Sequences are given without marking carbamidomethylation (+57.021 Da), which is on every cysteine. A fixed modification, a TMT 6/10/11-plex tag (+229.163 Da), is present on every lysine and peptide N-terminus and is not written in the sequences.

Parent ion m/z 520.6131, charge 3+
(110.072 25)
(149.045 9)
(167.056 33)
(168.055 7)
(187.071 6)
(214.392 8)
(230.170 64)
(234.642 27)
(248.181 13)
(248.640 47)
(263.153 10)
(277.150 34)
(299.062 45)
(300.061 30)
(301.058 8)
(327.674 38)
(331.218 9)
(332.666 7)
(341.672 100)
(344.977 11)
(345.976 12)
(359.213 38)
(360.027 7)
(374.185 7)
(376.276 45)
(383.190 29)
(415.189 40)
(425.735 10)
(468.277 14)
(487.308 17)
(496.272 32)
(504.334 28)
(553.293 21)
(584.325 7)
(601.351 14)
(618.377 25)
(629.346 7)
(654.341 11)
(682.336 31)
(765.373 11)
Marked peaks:
341.672,b4 2+
230.170,whole tag
248.640,b2 2+
376.276,y1
415.189,b5 2+
359.213,b1
277.150,b3 2+
496.272,b2
682.336,b4
504.334,y2
110.072,immonium H
618.377,y3
553.293,b3
487.308,y2-NH3
601.351,y3-NH3
468.277,a2
765.373,b5-CH4SO
654.341,a4
331.218,a1
332.666,b4-H2O 2+
187.071,internal-GE
Candidate peptides:
* EHGEM[Oxidation]LNQK - almost certain
Elemental formula: C60[13C]8H112N16[15N]2O21S
Theoretical neutral mass: 1558.8179 Da
Share of listed intensity explained: 66%
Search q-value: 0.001
Protein: Plasmodium RESA N-terminal domain-containing protein (PF3D7_0936800, Q8I2F2)
Position in protein: 231-239
Precursor neutral mass: 1558.817 Da

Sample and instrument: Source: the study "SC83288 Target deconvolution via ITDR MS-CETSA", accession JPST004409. Organism: Plasmodium falciparum. The sample: run type: fraction series; material: live cells; treatment: SC83288 dose series and vehicle (DMSO); thermal challenge temperature: 37 °C; TMT channels: 10-point SC83288 concentration range and DMSO; fraction: 8. Cleavage enzyme: trypsin. Tandem mass spectra were obtained on Q Exactive by means of HCD fragmentation.